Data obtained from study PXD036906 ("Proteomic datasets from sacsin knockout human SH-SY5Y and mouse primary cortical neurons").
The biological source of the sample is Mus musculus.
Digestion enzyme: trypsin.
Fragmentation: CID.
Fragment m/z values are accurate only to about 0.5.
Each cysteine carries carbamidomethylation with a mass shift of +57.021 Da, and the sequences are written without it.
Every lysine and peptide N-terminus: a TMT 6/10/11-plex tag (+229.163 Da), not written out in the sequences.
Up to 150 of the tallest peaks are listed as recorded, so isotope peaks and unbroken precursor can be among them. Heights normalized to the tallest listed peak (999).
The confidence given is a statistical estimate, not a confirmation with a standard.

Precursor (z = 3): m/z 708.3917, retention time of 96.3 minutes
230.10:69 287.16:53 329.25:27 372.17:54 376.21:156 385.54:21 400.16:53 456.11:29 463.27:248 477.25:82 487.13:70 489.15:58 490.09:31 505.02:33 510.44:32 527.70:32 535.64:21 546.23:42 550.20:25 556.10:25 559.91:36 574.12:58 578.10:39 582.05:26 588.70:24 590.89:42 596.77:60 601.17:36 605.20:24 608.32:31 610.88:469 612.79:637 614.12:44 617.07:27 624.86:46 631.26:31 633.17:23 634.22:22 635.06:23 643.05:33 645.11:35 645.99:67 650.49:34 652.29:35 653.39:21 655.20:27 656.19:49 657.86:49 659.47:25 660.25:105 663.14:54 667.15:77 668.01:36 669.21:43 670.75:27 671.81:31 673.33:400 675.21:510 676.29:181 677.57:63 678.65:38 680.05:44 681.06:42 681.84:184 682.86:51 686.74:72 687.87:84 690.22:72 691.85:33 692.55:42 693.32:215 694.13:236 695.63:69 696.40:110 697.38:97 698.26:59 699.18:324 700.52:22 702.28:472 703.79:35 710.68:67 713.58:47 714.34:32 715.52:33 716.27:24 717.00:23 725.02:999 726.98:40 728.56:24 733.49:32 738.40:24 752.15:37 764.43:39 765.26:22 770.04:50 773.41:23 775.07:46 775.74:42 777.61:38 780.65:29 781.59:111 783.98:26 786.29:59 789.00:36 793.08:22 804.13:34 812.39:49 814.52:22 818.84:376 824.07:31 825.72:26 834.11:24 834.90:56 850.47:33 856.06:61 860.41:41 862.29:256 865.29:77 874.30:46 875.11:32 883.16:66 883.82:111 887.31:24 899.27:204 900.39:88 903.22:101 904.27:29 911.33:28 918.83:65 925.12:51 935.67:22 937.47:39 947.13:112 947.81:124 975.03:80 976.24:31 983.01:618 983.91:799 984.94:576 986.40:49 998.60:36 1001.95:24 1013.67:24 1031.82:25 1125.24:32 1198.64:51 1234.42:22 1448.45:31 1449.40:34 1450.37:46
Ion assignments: -
Top hit: none found
Observed mass: 2122.153 Da